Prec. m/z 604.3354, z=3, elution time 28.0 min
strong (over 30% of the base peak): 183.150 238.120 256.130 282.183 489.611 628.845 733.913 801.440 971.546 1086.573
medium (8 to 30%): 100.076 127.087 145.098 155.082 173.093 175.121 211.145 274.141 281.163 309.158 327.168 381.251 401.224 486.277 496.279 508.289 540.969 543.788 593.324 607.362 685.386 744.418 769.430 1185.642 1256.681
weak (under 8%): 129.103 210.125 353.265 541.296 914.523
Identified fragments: 175.12: y1, 508.29: y4, 607.36: y5, 744.42: y6, 801.44: y7, 401.22: y7^2, 914.52: y8, 971.55: y9, 486.28: y9^2, 1086.57: y10, 543.79: y10^2, 1185.64: y11, 593.32: y11^2, 1256.68: y12, 628.85: y12^2, 685.39: y13^2, 733.91: y14^2, 769.43: y15^2, 173.09: b2, 274.14: b3, 155.08: b2-H2O, 256.13: b3-H2O, 327.17: b4-H2O, 145.10: a2, 183.15: int PL-CO, 211.15: int PL, 282.18: int APL, 381.25: int PLAV, 496.28: int PLAVD
Candidate: ATTAPLAVDGIGHVYAVR 99%
Mass error: +5.9 ppm
Share of listed intensity explained: 84%
Order not fixed by the main ion series: A1-T2, Y15-V17

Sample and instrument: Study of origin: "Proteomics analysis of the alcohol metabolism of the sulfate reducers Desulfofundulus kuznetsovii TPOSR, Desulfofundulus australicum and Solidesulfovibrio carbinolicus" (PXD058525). Recorded for this sample: material: cells; genotype: wild type; treatment: electron donor: methanol; dose: 20 mM; medium: sulfate basal medium with cobalt and vitamin B12; time: mid-exponential phase. Digestion was done with trypsin. The instrument in this experiment was Orbitrap Exploris 480; ions were fragmented by HCD.